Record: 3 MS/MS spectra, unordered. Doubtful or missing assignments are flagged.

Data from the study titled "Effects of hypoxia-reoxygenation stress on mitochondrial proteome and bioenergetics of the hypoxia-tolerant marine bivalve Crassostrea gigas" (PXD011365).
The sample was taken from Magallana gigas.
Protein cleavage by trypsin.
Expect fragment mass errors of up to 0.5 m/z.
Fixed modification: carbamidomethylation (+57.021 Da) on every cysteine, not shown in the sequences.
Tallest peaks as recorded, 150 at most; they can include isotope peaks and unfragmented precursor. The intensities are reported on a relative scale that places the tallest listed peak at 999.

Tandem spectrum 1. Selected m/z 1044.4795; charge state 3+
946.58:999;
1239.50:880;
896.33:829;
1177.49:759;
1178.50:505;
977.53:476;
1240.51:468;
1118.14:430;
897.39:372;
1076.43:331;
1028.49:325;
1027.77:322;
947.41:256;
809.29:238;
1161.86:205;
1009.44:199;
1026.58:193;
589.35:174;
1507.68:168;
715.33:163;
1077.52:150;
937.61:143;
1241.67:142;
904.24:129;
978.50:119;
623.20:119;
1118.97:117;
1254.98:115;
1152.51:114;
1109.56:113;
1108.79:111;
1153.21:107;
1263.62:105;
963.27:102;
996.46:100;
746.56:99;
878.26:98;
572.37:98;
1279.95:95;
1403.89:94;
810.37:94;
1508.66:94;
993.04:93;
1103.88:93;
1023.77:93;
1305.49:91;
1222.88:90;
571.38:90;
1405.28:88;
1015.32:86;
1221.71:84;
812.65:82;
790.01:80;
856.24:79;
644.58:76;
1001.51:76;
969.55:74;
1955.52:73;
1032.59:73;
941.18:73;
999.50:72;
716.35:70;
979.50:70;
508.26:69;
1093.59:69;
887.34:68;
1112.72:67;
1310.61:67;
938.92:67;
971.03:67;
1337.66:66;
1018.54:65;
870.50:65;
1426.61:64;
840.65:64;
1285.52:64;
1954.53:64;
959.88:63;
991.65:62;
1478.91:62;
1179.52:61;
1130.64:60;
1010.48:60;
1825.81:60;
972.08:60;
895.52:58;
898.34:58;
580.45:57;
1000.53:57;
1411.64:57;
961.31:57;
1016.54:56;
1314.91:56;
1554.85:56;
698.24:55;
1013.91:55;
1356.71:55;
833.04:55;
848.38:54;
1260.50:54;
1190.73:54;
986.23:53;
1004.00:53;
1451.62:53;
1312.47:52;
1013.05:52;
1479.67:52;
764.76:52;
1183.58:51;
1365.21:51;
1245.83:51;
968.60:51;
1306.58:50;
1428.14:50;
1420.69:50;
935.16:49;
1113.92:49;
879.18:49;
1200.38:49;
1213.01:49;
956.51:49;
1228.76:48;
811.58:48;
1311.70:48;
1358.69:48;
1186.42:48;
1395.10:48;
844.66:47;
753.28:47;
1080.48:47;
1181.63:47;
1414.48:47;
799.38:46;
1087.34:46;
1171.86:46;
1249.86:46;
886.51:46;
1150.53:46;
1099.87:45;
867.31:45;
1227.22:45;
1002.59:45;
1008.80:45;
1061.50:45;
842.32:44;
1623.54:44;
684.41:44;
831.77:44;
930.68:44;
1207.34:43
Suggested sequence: unknown

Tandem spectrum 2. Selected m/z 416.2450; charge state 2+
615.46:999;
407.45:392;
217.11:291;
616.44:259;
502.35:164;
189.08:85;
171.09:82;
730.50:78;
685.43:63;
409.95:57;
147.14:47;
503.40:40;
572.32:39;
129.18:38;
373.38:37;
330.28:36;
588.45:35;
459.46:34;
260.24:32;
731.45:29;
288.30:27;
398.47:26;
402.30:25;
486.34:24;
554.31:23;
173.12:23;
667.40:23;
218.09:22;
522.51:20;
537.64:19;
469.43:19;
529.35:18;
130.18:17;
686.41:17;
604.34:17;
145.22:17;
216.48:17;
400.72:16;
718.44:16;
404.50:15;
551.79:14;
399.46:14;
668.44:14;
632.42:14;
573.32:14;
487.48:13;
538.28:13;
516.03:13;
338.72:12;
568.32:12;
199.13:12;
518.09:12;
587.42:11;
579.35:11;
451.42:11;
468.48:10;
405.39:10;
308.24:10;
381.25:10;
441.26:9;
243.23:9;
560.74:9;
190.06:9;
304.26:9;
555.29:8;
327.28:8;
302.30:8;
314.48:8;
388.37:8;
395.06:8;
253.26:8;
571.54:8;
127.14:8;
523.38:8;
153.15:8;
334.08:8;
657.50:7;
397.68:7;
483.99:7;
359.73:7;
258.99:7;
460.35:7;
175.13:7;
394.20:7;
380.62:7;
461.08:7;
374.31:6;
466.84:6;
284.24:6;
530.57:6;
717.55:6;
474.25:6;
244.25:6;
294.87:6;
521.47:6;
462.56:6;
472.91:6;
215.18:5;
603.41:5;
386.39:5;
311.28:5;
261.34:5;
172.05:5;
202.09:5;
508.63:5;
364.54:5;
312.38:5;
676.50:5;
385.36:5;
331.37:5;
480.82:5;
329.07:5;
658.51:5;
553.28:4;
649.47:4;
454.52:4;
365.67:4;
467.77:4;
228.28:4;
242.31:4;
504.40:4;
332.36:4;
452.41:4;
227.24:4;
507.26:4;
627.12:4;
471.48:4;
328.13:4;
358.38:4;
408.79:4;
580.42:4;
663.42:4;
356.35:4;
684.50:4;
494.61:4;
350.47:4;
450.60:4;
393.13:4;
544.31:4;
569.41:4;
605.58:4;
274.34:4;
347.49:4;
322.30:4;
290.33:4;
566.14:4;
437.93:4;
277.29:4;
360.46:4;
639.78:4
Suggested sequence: TDIELIK
Posterior probability: 90%
Competing matches: none
PTMs: none
Molecular formula: C37H66N8O13
Monoisotopic mass: 830.4749 Da
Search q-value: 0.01
Fragment assignments:
147.14: y1
260.24: y2
373.38: y3
502.35: y4
615.46: y5
730.50: y6
217.11: b2
330.28: b3
572.32: b5
685.43: b6
129.18: y1-H2O
554.31: b5-H2O
667.40: b6-H2O
189.08: a2
407.45: precursor-H2O++
374.31: y3 isotope
503.40: y4 isotope
555.29: b5-H2O isotope
573.32: b5 isotope
616.44: y5 isotope
686.41: b6 isotope
731.45: y6 isotope

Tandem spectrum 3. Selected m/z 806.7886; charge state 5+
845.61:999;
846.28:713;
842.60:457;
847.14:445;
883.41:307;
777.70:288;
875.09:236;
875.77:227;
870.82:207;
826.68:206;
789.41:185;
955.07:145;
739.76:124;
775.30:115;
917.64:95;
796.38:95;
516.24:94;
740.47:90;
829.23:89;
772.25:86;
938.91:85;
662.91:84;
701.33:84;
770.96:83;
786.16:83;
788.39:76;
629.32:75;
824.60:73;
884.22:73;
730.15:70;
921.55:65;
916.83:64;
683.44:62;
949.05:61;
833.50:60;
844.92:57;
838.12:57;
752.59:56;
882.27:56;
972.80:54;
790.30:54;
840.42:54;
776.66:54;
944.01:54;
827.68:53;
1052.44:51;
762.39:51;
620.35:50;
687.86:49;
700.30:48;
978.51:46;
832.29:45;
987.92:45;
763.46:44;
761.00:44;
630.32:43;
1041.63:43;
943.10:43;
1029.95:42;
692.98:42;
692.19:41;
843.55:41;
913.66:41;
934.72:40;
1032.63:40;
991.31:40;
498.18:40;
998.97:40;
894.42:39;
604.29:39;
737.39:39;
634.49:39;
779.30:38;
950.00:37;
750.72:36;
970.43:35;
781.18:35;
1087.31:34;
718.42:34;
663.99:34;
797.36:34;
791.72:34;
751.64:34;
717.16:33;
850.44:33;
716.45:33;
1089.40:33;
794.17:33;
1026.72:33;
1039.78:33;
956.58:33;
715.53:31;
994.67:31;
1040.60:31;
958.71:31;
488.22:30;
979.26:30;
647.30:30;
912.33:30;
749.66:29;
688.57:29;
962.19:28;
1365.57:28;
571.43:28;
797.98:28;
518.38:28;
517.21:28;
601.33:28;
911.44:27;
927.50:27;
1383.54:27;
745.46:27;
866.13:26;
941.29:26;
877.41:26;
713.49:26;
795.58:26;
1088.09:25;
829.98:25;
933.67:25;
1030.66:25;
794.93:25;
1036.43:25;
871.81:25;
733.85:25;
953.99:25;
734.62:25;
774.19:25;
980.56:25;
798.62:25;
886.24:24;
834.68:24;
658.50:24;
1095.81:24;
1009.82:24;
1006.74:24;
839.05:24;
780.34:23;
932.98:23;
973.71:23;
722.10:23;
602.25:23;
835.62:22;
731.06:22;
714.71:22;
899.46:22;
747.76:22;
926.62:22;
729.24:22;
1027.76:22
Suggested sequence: not identified